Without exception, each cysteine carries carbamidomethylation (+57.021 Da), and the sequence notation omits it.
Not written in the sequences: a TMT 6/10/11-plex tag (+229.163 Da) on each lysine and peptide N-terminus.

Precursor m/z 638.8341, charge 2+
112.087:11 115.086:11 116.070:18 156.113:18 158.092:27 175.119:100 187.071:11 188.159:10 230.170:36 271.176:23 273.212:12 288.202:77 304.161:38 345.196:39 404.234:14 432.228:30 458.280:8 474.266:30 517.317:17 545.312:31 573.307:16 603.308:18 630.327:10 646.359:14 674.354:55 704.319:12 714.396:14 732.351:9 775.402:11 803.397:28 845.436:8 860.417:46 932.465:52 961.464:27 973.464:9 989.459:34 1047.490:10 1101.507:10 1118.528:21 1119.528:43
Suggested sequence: DSLEEGELR, probability 99%
Calculated mass: 1275.6510 Da
Precursor error: +2.1 ppm
Matched intensity: 74%
Cleavages seen: 8 of 8
Assignments: imm R-17 at 112.087; y1-17 at 158.092; y1 at 175.119; EG internal at 187.071; cleaved tag at 230.170; y2-17 at 271.176; y2 at 288.202; b1 at 345.196; a2 at 404.234; b2 at 432.228; y4 at 474.266; a3 at 517.317; b3 at 545.312; y5 at 603.308; a4 at 646.359; b4 at 674.354; y6 at 732.351; a5 at 775.402; b5 at 803.397; y7 at 845.436; b6 at 860.417; y8 at 932.465; a7 at 961.464; b7 at 989.459

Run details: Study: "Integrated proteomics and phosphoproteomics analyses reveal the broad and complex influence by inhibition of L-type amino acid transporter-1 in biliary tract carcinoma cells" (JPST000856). Sample species: Homo sapiens. Experimental condition: strain: KKU-213; material: biliary tract cancer cells; extract: whole proteome. Digest: trypsin. Note that the instrument was Q Exactive.